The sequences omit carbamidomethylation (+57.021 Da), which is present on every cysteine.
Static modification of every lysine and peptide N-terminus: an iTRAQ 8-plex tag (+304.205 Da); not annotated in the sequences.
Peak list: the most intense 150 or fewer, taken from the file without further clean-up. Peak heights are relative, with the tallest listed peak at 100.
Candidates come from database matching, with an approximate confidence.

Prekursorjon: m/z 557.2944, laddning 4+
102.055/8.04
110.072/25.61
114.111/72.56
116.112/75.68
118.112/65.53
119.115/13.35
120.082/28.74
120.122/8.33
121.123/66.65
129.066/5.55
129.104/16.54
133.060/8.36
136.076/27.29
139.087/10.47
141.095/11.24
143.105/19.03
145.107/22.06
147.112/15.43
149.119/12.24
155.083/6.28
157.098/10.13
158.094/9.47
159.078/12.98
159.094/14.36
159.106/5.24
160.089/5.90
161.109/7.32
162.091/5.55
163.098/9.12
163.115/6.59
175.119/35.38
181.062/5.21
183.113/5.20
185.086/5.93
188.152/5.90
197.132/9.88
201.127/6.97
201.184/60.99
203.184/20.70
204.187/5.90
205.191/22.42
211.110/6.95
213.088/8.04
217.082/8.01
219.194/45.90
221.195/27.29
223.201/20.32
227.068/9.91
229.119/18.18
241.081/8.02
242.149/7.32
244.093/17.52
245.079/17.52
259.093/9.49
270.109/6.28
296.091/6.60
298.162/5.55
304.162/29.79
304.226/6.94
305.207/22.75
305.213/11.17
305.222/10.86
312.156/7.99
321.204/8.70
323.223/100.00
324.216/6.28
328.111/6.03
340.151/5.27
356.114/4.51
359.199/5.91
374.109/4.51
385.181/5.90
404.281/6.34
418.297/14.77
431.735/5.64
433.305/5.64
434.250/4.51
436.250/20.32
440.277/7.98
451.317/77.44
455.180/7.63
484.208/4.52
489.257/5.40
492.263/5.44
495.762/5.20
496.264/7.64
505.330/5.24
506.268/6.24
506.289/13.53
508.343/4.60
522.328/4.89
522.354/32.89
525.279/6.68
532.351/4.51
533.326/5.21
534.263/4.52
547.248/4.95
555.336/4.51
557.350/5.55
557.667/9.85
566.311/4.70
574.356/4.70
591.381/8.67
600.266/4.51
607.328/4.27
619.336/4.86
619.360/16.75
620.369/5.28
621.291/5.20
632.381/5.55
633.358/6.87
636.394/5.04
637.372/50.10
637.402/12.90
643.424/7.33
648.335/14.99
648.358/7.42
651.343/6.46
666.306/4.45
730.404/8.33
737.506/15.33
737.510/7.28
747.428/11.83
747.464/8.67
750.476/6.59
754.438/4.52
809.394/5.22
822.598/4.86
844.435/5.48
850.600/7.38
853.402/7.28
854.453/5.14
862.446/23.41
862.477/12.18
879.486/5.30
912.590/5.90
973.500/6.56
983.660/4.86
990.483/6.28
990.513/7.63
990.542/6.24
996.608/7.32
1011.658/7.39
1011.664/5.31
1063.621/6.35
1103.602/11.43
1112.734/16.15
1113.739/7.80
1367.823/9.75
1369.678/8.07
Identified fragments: 451.32 y1; 522.35 y2; 637.37 y3; 750.48 y4; 506.29 b2; 619.36 b3; 747.43 b4; 862.45 b5; 990.51 b6; 1103.60 b7; 433.31 y1-H2O; 505.33 y2-NH3; 862.48 y5-NH3; 431.74 y5-NH3++; 990.54 y6-H2O; 496.26 y6-NH3++; 489.26 b2-NH3; 730.40 b4-NH3; 844.44 b5-H2O; 973.50 b6-NH3; 591.38 a3; 102.06 immonium E; 305.21 intact tag; 114.11 reporter ion; 116.11 reporter ion; 118.11 reporter ion; 119.12 reporter ion; 120.12 reporter ion; 121.12 reporter ion; 620.37 b3 M+1
Call: NSLQDQLDEEIDAK (firm)
PTMs: only the fixed ones | Formula: C80[13C]14H156N24[15N]2O35 | Theoretical neutral mass: 2225.1637 Da | Matched intensity: 33% | Cleavages seen: 10 of 13 | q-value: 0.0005 | Source protein: Myosin heavy chain 11 (MYH11, A0ABI7XLU1) | Position in protein: 1353-1366 | Taxon: Felis catus | Precursor neutral mass: 2225.148 Da | Order not fixed by the main ion series: N1-S2, D8-E10

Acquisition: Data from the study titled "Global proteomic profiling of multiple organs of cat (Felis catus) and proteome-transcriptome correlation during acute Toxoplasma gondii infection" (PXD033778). The sample was sourced from Felis catus. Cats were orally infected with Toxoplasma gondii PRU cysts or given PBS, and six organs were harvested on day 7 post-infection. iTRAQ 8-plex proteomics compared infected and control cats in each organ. Experimental condition: time: 7 days post-infection. Enzyme: trypsin. What were the spectra measured on? TripleTOF 5600.